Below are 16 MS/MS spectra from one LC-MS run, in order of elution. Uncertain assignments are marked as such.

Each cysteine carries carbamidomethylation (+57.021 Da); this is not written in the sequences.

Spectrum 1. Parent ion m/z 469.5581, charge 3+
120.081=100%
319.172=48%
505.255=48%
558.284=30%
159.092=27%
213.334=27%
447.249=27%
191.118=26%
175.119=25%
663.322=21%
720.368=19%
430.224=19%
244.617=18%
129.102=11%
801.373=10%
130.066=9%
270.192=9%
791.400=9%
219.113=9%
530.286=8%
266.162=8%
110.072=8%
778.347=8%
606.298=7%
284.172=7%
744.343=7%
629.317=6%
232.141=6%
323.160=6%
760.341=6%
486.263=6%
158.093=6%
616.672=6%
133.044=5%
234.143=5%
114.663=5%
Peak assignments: 175.119 is y1, 232.141 is y2, 319.172 is y3, 505.255 is y4, 606.298 is y5, 663.322 is y6, 778.347 is y7, 270.192 is b2, 430.224 is b3, 558.284 is b4, 629.317 is b5, 744.343 is b6, 801.373 is b7, 158.093 is y1-NH3, 244.617 is y4-NH3²⁺, 323.160 is y6-H2O²⁺, 760.341 is y7-H2O, 530.286 is a4, 133.044 is imm(C(cam)), 159.092 is imm(W)
ID: R[Methyl]VCQADGTWSGR
ID confidence: good
Error: +0.3 ppm; Matched intensity: 53%

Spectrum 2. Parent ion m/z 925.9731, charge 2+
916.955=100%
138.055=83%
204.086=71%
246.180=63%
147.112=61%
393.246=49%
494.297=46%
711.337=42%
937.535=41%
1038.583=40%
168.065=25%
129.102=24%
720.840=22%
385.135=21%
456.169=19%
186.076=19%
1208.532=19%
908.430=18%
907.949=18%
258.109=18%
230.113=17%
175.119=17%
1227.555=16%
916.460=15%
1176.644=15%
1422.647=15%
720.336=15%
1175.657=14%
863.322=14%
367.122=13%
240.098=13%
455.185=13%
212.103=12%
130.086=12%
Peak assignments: 147.112 is y1, 246.180 is y2, 393.246 is y3, 494.297 is y4, 937.535 is y8, 1038.583 is y9, 1175.657 is y10, 258.109 is b2, 129.102 is y1-H2O, 130.086 is y1-NH3, 240.098 is b2-H2O, 385.135 is b4-NH3, 455.185 is b5-H2O, 456.169 is b5-NH3, 720.336 is b14-H2O²⁺, 720.840 is b14-NH3²⁺, 230.113 is a2, 916.460 is p-H2O²⁺, 916.955 is p-NH3²⁺
ID: QESGATTHTTQTLTFVK via the M+1 peak
ID confidence: firm
Matched intensity: 60%; Source protein: Vitellogenin domain-containing protein (DPMN_085284, A0A9D3YGL5); Location: 261-277

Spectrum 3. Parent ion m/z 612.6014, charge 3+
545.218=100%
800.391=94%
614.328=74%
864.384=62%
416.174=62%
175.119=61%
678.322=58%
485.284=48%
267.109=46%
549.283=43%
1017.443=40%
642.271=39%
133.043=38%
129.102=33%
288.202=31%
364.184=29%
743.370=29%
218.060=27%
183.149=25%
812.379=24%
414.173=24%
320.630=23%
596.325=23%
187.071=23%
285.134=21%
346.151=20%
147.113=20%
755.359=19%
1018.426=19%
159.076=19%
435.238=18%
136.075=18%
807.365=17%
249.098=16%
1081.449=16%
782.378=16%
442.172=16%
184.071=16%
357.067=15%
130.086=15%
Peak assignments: 175.119 is y1, 288.202 is y2, 435.238 is y3, 549.283 is y4, 678.322 is y5, 807.365 is y6, 864.384 is y7, 1081.449 is y9, 416.174 is b3, 545.218 is b4, 642.271 is b5, 755.359 is b6, 812.379 is b7, 485.284 is y4-CH4SO, 614.328 is y5-CH4SO, 743.370 is y6-CH4SO, 800.391 is y7-CH4SO, 1017.443 is y9-CH4SO, 159.076 is internal GE-CO, 187.071 is internal GE, 218.060 is internal GC, 249.098 is internal HE-H2O, 267.109 is internal HE, 285.134 is internal FH, 133.043 is imm(C(cam))
ID: MFHEPIGCGEQ[Deamidated]NM[Oxidation]LR
ID confidence: fair
Next best: MFHEPIGCGEQ[Deamidated]NM[Oxidation]IR, speculative; MFHEPIGCGEQN[Deamidated]M[Oxidation]LR, speculative

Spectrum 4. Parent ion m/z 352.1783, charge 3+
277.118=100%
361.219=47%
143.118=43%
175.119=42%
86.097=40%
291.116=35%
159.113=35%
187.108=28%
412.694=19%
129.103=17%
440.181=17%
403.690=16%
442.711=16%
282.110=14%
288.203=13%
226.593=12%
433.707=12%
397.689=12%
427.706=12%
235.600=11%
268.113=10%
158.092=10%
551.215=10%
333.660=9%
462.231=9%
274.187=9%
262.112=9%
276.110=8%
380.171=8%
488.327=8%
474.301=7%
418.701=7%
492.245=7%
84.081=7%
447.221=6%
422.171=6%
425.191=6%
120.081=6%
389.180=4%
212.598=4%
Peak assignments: 175.119 is y1, 274.187 is y2, 361.219 is y3, 474.301 is y4, 442.711 is y8²⁺, 492.245 is y9²⁺, 158.092 is y1-NH3, 433.707 is y8-H2O²⁺, 143.118 is a2, 86.097 is imm(L/I)
ID: AVGVSEISVR with a calcium ion in place of two protons (+37.947 Da) (unlocalised)
ID confidence: good
Source protein: Uncharacterized protein (DPMN_108715, A0A9D4K9F4); Location: 895-904

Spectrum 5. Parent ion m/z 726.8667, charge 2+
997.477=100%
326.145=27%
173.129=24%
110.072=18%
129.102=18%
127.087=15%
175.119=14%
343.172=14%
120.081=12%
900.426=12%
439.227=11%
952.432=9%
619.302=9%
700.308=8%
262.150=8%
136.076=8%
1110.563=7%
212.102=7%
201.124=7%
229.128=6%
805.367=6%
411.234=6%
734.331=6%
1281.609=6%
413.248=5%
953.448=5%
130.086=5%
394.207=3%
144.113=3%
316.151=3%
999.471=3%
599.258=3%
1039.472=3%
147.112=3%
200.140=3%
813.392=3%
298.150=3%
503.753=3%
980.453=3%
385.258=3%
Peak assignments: 175.119 is y1, 439.227 is y3, 599.258 is y4, 700.308 is y5, 813.392 is y6, 900.426 is y7, 997.477 is y8, 1110.563 is y9, 1281.609 is y11, 229.128 is b2, 343.172 is b3, 980.453 is y8-NH3, 212.102 is b2-NH3, 326.145 is b3-NH3, 144.113 is a1, 173.129 is internal SI-CO, 201.124 is internal SI, 136.076 is imm(Y)
ID: K[Carbamyl]GNLPSITCTYR
ID confidence: fair
Next best: [Carbamyl]-KGNLPSITCTYR, speculative
Source protein: Secreted protein (DPMN_123999, A0A9D4GVC5); Location: 60-71

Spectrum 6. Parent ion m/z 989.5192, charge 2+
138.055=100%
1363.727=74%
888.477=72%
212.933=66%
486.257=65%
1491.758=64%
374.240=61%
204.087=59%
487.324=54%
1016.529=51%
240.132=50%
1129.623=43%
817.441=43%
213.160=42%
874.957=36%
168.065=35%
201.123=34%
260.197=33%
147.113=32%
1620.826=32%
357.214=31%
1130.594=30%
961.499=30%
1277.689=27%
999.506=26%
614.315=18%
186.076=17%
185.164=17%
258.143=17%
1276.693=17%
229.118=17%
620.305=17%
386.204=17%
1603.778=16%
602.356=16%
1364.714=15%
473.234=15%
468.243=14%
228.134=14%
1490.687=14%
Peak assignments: 147.113 is y1, 260.197 is y2, 374.240 is y3, 487.324 is y4, 602.356 is y5, 817.441 is y7, 888.477 is y8, 1016.529 is y9, 1129.623 is y10, 1276.693 is y11, 1363.727 is y12, 1620.826 is y15, 874.957 is y16²⁺, 229.118 is b2, 357.214 is b3, 486.257 is b4, 614.315 is b6, 961.499 is b9, 999.506 is y9-NH3, 468.243 is b4-H2O, 201.123 is a2, 228.134 is internal IN, 240.132 is internal EK-H2O, 258.143 is internal EK, 386.204 is internal KEGA, 1277.689 is y11+i
ID: VEKEGASFIQANTDINIK via the M+1 peak
ID confidence: firm
Matched intensity: 65%

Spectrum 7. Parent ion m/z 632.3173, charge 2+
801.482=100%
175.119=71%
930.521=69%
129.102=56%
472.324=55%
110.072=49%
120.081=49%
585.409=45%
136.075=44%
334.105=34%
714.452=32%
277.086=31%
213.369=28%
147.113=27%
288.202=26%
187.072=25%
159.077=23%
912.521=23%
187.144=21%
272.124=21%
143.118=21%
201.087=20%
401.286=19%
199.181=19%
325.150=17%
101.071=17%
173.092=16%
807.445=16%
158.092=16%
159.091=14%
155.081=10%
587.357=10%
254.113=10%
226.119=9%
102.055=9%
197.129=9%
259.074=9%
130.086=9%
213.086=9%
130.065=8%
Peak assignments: no assignments
ID: no confident match

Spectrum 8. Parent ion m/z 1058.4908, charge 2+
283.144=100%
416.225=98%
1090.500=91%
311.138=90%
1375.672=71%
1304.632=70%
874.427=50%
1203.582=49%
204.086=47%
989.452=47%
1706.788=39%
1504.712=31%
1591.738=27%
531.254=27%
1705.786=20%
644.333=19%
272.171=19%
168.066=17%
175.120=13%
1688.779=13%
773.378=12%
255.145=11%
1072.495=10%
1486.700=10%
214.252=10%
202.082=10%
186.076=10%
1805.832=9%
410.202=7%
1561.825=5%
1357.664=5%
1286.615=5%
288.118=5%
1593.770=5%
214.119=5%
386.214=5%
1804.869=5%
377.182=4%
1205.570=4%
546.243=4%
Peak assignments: 175.120 is y1, 272.171 is y2, 416.225 is y4, 531.254 is y5, 644.333 is y6, 773.378 is y7, 874.427 is y8, 989.452 is y9, 1090.500 is y10, 1203.582 is y11, 1304.632 is y12, 1375.672 is y13, 1504.712 is y14, 1591.738 is y15, 1706.788 is y16, 1805.832 is y17, 311.138 is b2, 410.202 is b3, 255.145 is y2-NH3, 1072.495 is y10-H2O, 1286.615 is y12-H2O, 1357.664 is y13-H2O, 1486.700 is y14-H2O, 1688.779 is y16-H2O, 283.144 is a2, 288.118 is internal SEA
ID: FYVN[Deamidated]SEATLTDTELDGSPR
ID confidence: fair
Next best: FYVNSEATLTDTELDGSPR via the M+1 peak, speculative
Source protein: Vitellogenin domain-containing protein (DPMN_192633, A0A9D4BFA6); Location: 1505-1523

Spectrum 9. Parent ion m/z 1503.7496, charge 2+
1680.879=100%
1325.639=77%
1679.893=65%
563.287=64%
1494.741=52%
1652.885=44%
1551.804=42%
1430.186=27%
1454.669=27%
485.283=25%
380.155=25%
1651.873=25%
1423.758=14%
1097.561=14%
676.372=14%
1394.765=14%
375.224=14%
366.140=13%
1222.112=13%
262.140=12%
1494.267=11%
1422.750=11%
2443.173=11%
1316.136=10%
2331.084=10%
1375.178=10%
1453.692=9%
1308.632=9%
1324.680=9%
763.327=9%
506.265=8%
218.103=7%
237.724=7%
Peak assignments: 262.140 is y2, 375.224 is y3, 506.265 is y4, 563.287 is y5, 676.372 is y6, 1325.639 is y12, 1453.692 is y14, 485.283 is b4, 1097.561 is b10, 1324.680 is b12, 1423.758 is b13, 1680.879 is b16, 2443.173 is b23, 1222.112 is b23²⁺, 1316.136 is b25²⁺, 1430.186 is b27²⁺, 1494.741 is p-NH3²⁺
ID: KEARPGTELN[Deamidated]LNVEGAPGSTCFIGMLDK via the M+1 peak
ID confidence: good
Matched intensity: 59%

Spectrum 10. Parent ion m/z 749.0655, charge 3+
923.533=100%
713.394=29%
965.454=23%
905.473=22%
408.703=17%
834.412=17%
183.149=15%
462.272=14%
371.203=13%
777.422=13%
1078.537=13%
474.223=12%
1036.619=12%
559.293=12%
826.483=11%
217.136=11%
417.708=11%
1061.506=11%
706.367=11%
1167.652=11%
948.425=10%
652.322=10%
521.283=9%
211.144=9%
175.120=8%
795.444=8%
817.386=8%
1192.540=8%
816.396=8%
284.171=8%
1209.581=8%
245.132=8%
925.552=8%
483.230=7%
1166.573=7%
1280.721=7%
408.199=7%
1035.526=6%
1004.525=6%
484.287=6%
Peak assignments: 284.171 is y2, 371.203 is y3, 484.287 is y4, 713.394 is y7, 826.483 is y8, 923.533 is y9, 462.272 is y9²⁺, 1036.619 is y10, 1167.652 is y11, 1280.721 is y12, 834.412 is b7, 417.708 is b7²⁺, 965.454 is b8, 483.230 is b8²⁺, 1078.537 is b9, 1209.581 is b10, 816.396 is b7-H2O, 817.386 is b7-NH3, 408.703 is b7-H2O²⁺, 948.425 is b8-NH3, 474.223 is b8-H2O²⁺, 1061.506 is b9-NH3, 1192.540 is b10-NH3, 183.149 is internal LP-CO, 211.144 is internal LP, 217.136 is internal ML-CO, 245.132 is internal ML
ID: [Carbamyl]-KKGDFNTMLMLPLGTALSHK
ID confidence: tentative
Next best: KK[Carbamyl]GDFNTMLMLPLGTALSHK, speculative; K[Carbamyl]KGDFNTMLMLPLGTALSHK, speculative
Source protein: Vitellogenin domain-containing protein (DPMN_192633, A0A9D4BFA6); Location: 451-470

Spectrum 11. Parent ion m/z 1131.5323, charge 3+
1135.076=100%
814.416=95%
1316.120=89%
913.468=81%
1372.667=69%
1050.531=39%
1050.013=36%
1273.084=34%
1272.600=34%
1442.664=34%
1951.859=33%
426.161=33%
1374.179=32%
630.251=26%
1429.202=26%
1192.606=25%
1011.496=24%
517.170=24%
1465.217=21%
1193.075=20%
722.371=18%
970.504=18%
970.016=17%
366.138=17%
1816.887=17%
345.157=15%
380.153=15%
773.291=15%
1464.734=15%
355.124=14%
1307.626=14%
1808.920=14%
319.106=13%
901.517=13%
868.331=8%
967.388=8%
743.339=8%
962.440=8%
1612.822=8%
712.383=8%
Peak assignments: 901.517 is y7, 722.371 is y12²⁺, 814.416 is y14²⁺, 913.468 is y16²⁺, 970.016 is y17²⁺, 1050.013 is y18²⁺, 1135.076 is y20²⁺, 1192.606 is y21²⁺, 1272.600 is y22²⁺, 1316.120 is y23²⁺, 1372.667 is y24²⁺, 1429.202 is y25²⁺, 1464.734 is y26²⁺, 1808.920 is y16-NH3, 1307.626 is y23-NH3²⁺, 517.170 is b5-H2O, 630.251 is b6-H2O, 743.339 is b7-H2O, 319.106 is internal SCA, 345.157 is internal CAL
ID: ESSCALLSCDGICLPTPSGPVCEEQVITRR via the M+1 peak
ID confidence: good
Matched intensity: 64%; Source protein: Sushi domain-containing protein (DPMN_031693, A0A9D4RI95); Location: 122-151

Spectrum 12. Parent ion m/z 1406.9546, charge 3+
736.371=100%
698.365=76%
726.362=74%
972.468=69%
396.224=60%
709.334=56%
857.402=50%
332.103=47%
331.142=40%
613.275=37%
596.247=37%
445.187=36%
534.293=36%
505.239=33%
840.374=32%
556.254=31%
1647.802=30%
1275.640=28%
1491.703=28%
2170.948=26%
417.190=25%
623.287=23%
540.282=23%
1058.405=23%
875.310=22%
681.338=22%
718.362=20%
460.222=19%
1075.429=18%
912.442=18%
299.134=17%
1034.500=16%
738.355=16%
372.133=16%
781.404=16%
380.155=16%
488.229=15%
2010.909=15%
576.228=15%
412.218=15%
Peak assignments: 972.468 is y9, 460.222 is b4, 623.287 is b5, 736.371 is b6, 1034.500 is b9, 1275.640 is b11, 1491.703 is b13, 1647.802 is b15, 718.362 is b6-H2O, 299.134 is internal PSN, 331.142 is internal CGI, 332.103 is internal NCG, 396.224 is internal PLAN, 412.218 is internal LPSN, 445.187 is internal NCGI, 534.293 is internal KEYL, 540.282 is internal PSNLQ, 556.254 is internal PLANC, 613.275 is internal PLANCG
ID: AMKEYLPSNLQSEGVCTSCP[Oxidation]NCCSAANTVPLANCGIMP via the M+1 peak
ID confidence: speculative
Next best: AMKEYLPSNLQSEGVCTSCPNCCSAANTVPLANCGIM[Oxidation]P via the M+1 peak, speculative

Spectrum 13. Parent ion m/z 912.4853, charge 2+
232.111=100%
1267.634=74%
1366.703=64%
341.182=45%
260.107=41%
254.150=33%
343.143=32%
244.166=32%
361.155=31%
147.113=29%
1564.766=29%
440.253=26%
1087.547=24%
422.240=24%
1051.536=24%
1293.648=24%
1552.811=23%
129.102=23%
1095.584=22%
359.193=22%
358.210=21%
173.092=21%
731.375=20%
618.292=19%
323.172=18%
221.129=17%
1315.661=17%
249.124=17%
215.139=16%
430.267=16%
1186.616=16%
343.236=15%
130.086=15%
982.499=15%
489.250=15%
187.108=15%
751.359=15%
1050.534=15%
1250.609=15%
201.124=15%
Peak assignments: 147.113 is y1, 1267.634 is y12, 1366.703 is y13, 1552.811 is y15, 173.092 is b2, 359.193 is b4, 751.359 is b8, 1250.609 is b13, 1564.766 is b16, 129.102 is y1-H2O, 130.086 is y1-NH3, 254.150 is b3-H2O, 341.182 is b4-H2O, 440.253 is b5-H2O, 244.166 is a3, 187.108 is internal VS, 201.124 is internal TV, 215.139 is internal TL
ID: ATVSVVGDIMGPTLSNLK and a sodium ion in place of a proton (+21.982 Da), position not fixed by the fragments
ID confidence: good
Source protein: Alpha-2-macroglobulin (DPMN_107739, A0A9D4K7I7); Location: 1091-1108

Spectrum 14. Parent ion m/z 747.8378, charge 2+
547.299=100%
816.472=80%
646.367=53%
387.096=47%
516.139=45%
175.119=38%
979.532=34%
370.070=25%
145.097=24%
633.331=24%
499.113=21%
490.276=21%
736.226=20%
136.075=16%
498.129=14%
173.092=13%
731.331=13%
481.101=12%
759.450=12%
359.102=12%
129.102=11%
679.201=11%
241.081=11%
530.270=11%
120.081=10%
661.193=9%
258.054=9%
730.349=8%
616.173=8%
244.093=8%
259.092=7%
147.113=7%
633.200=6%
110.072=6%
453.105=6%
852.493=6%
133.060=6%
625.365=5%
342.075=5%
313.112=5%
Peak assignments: 175.119 is y1, 490.276 is y4, 547.299 is y5, 646.367 is y6, 759.450 is y7, 816.472 is y8, 979.532 is y9, 258.054 is b2, 387.096 is b3, 516.139 is b4, 679.201 is b5, 736.226 is b6, 530.270 is y5-NH3, 370.070 is b3-NH3, 498.129 is b4-H2O, 499.113 is b4-NH3, 661.193 is b5-H2O, 359.102 is a3, 241.081 is internal EE-H2O, 259.092 is internal EE, 120.081 is imm(F), 136.075 is imm(Y)
ID: CN[Ammonia-loss]EEYGLVGPAFR
ID confidence: fair

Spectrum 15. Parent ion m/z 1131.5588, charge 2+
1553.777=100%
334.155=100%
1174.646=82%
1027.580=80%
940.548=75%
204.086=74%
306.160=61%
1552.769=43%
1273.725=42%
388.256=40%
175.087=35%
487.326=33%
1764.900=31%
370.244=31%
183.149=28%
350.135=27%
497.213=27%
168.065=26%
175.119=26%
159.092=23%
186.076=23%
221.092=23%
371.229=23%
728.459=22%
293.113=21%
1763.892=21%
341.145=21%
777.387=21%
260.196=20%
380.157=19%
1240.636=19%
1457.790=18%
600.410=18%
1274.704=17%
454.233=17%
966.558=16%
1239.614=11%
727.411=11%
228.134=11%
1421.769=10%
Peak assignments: 260.196 is y2, 388.256 is y3, 487.326 is y4, 600.410 is y5, 728.459 is y6, 940.548 is y8, 1027.580 is y9, 1174.646 is y10, 1273.725 is y11, 1764.900 is y15, 334.155 is b2, 497.213 is b3, 370.244 is y3-H2O, 371.229 is y3-NH3, 306.160 is a2, 228.134 is internal VQ, 293.113 is internal YE, 341.145 is internal PDQ, 454.233 is internal PDQL, 159.092 is imm(W)
ID: FWYENTM[Oxidation]VFSPDQLVQLK via the M+1 peak
ID confidence: firm
Matched intensity: 58%; Source protein: Peroxidasin (DPMN_039541, A0A9D4CW58); Location: 795-812

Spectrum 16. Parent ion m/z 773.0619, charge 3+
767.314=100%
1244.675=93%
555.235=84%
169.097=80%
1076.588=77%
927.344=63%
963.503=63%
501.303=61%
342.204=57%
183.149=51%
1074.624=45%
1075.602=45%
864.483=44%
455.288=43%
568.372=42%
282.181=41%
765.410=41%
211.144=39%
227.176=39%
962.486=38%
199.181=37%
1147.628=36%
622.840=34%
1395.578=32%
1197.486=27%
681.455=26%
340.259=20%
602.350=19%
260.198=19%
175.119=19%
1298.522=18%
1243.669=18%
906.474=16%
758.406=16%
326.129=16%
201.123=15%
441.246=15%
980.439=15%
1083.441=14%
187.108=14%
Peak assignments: 175.119 is y1, 555.235 is y4, 767.314 is y6, 927.344 is y7, 1083.441 is y9, 1197.486 is y11, 1298.522 is y12, 1395.578 is y13, 227.176 is b2, 342.204 is b3, 455.288 is b4, 568.372 is b5, 681.455 is b6, 199.181 is a2, 340.259 is internal ILL
ID: LLDILLLQPTGGGVCPDGYCR
ID confidence: firm
Error: +1.4 ppm; Matched intensity: 40%; Source protein: C-type lectin domain-containing protein (DPMN_099163, A0A9D4LFZ7); Location: 21-41; Specificity: one end was not made by the enzyme

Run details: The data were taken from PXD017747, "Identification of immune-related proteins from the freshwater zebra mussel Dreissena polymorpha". The analysed material came from Dreissena polymorpha. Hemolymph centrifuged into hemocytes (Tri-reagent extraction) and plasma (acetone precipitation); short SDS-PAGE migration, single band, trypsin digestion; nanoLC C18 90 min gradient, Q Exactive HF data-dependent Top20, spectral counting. Protein digestion was performed with trypsin. Spectra from Q Exactive HF.